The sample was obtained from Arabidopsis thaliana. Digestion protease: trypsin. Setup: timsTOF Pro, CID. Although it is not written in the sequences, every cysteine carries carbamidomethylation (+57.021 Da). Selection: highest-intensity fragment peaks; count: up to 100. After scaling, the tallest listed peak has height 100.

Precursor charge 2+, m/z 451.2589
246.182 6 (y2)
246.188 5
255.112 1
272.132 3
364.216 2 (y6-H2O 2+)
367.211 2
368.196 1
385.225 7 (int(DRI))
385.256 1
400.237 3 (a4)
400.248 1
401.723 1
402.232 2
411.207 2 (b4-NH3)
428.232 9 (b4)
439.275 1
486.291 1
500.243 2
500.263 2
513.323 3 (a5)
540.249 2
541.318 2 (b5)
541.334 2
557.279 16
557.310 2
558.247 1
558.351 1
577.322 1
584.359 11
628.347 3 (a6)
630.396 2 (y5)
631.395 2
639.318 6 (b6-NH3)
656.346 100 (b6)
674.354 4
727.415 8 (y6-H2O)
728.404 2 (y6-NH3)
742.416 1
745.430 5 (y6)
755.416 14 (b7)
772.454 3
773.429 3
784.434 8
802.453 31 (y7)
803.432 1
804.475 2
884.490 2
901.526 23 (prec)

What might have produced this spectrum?
VGDRIDVK, 0.99

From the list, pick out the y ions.
y2, y5, y6 and y7.

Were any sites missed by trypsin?
The count is 1, after R4.

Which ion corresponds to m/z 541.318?
The ion observed at m/z 541.318 is b5. It represents the first 5 residues (VGDRI), charge 1+.

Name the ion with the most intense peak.
m/z 656.346 represents b6, namely the first 6 residues (VGDRID), charge 1+.